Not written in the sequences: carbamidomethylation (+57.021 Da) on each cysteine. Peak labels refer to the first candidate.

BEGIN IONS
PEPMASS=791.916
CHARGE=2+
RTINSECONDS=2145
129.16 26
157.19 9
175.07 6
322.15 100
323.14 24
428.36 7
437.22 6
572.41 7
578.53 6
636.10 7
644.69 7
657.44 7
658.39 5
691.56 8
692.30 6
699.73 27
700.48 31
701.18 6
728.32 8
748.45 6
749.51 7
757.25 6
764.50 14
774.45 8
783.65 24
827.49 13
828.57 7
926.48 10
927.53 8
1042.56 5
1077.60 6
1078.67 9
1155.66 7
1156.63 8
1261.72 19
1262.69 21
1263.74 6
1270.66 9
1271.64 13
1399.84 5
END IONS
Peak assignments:
175.07 y(1) +R
322.15 y(2) +F
437.22 y(3) +D
827.49 y(6) +KYV
926.48 y(7) +V
1155.66 y(9) +ND
578.53 y(9)++
1270.66 y(10) +D
636.10 y(10)++
699.73 y(11)++ +K
428.36 b(4)
657.44 b(6) +ND
1261.72 b(11)
157.19 a(2) or y(1)-H2O
828.57 y(6) M+1
Possible peptides: {"AIKDNDVKYVDFR": "very strong"}
PTMs: none
Chemical formula: C71H111N19O22
Intensity explained: 47%
Cleavages seen: 8 of 12
Protein match: Glutamine synthetase (glnA, A0A1S1P5A7)

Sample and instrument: The origin of the sample is Methylorubrum extorquens PA1. Experimental condition: strain: PA1; material: bacterial cells; setting: in planta (Arabidopsis thaliana phyllosphere). The peptides result from digestion with trypsin. Acquisition: HCD on Orbitrap Fusion. MS2 resolution: low (0.5 m/z tolerance).